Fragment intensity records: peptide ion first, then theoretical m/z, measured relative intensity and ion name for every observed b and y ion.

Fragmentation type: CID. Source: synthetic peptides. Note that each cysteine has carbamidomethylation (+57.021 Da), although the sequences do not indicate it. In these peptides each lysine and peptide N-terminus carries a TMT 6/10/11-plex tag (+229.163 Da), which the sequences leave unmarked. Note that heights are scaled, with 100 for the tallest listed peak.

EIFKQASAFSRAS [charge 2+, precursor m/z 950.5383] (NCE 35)
333.188 2 y3
359.213 20 b1
420.220 6 y4
462.730 2 y9++
472.297 13 b2
567.289 8 y5
588.363 5 b6++
619.365 12 b3
631.879 13 b7++
638.326 14 y6
641.359 11 y10++
667.398 26 b8++
714.893 33 y11++
725.358 19 y7
740.932 29 b9++
771.435 71 y12++
784.448 15 b10++
796.395 23 y8
862.498 100 b11++
898.017 80 b12++
924.453 29 y9
976.623 25 b4
1104.682 23 b5
1175.719 18 b6
1262.751 13 b7
1281.711 18 y10
1333.788 10 b8
1428.780 25 y11
1480.856 10 b9
1541.864 15 y12
1567.888 5 b10

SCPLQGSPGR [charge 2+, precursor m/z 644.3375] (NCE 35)
232.140 1 y2
317.202 31 b1
329.193 26 y3
406.225 1 y8++
416.225 9 y4
473.247 34 y5
477.233 73 b2
486.240 3 y9++
574.286 8 b3
601.305 23 y6
687.370 36 b4
714.389 8 y7
811.442 100 y8
815.428 56 b5
872.450 26 b6
959.482 79 b7
971.473 36 y9
1113.556 22 b9

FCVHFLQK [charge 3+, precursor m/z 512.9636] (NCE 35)
309.213 1 y3++
376.276 19 y1
377.239 4 b1
382.747 3 y4++
387.202 100 b4++
451.276 4 y5++
460.736 34 b5++
504.334 33 y2
517.278 2 b6++
537.269 5 b2
581.307 12 b7++
617.418 42 y3
636.338 26 b3
764.487 21 y4
773.397 16 b4